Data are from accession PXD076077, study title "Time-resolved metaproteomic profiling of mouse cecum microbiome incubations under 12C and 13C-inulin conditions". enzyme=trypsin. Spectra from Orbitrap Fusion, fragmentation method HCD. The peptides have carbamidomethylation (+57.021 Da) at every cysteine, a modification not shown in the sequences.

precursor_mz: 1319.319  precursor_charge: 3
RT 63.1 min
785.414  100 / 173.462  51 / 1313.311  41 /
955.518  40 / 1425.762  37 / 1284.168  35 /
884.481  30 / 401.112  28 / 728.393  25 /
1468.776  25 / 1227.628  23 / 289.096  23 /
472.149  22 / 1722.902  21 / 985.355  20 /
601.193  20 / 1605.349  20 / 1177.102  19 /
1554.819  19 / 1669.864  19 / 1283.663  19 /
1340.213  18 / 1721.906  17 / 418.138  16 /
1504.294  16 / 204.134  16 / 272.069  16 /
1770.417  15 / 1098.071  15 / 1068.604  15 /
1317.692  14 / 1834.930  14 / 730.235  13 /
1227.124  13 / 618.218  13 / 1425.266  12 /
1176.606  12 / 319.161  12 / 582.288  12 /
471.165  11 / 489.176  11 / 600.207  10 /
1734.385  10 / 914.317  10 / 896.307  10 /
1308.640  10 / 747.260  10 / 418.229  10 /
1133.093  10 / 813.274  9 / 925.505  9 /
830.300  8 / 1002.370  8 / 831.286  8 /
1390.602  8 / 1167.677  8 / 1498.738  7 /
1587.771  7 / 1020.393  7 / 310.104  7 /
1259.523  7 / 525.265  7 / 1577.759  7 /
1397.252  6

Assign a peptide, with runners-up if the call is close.
QCEAEETTASGIILTSASQEKPQEAEVIAVGPGGVVDGK
Estimated probability: 99%

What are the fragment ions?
[(204.134, "y2"), (272.069, "b2-NH3"), (289.096, "b2"), (319.161, "y3"), (401.112, "b3-NH3"), (418.138, "b3"), (418.229, "y4"), (471.165, "b4-H2O"), (472.149, "b4-NH3"), (489.176, "b4"), (525.265, "int PGGVVD"), (600.207, "b5-H2O"), (601.193, "b5-NH3"), (618.218, "b5"), (728.393, "y8"), (730.235, "b6-NH3"), (747.260, "b6"), (785.414, "y9"), (830.300, "b7-H2O"), (831.286, "b7-NH3"), (884.481, "y10"), (925.505, "y19²⁺"), (955.518, "y11"), (1020.393, "b9"), (1068.604, "y12"), (1133.093, "y23²⁺"), (1167.677, "y13"), (1176.606, "y24²⁺"), (1177.102, "y24²⁺+i"), (1227.124, "y25²⁺"), (1227.628, "y25²⁺+i"), (1259.523, "b12-H2O"), (1283.663, "y26²⁺"), (1284.168, "y26²⁺+i"), (1313.311, "prec-H2O³⁺"), (1340.213, "y27²⁺"), (1390.602, "b13"), (1425.266, "y29²⁺"), (1425.762, "y29²⁺+i"), (1468.776, "y30²⁺"), (1504.294, "y31²⁺"), (1554.819, "y32²⁺"), (1577.759, "b30-NH3²⁺"), (1605.349, "y33²⁺"), (1669.864, "y34²⁺"), (1721.906, "y18"), (1722.902, "y18+i"), (1734.385, "y35²⁺")]

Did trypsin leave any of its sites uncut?
Zero missed sites.